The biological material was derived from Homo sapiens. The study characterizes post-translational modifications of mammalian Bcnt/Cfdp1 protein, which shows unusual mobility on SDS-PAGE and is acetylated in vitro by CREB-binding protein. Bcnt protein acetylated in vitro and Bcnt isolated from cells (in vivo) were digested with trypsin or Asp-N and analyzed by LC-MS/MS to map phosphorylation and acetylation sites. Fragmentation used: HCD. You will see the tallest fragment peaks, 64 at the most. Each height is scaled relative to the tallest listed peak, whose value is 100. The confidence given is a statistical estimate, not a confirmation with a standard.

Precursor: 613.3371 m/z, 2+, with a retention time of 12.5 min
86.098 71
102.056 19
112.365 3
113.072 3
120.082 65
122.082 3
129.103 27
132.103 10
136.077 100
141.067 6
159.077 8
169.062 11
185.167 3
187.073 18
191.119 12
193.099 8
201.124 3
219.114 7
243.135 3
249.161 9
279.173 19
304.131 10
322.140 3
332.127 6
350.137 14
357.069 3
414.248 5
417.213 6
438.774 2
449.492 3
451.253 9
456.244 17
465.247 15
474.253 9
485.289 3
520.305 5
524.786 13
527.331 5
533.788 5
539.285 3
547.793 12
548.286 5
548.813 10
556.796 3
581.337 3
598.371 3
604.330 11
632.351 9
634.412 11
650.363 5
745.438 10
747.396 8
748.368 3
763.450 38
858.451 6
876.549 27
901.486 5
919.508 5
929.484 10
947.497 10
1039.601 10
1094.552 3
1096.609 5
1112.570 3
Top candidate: EGYIERKAFL
Assignment confidence: 0.99
Lower-ranked matches: none found
Formula: C57H88N14O16 | Mass error: +7.6 ppm | Intensity explained: 77% | Cleavages seen: 8 of 9 | Protein match: Craniofacial development protein 1 (CFDP1, Q9UEE9) | Taxon: Homo sapiens
Interpreted peaks: 136.08: imm(Y), 86.10: imm(L/I), 120.08: imm(F), 763.45: y6, 876.55: y7, 102.06: a1, 279.17: y2, 187.07: b2, 465.25: b8-H2O^2, 350.14: b3, 191.12: int. AF-CO, 547.79: b9^2, 604.33: p-H2O^2, 634.41: y5, 169.06: b2-H2O, 548.81: y9^2, 132.10: y1, 1039.60: y8, 929.48: b8-H2O, 745.44: y6-H2O, 947.50: b8, 474.25: b8^2, 159.08: a2, 219.11: int. AF, 858.45: b7-H2O, 332.13: b3-H2O, 520.31: y8^2, 527.33: int. IERK, 414.25: int. ERK, 919.51: a8, 1096.61: y9, 748.37: b6, 322.14: a3, 539.29: b9-NH3^2, 485.29: int. ERKA, 243.14: int. IE, 438.77: y7^2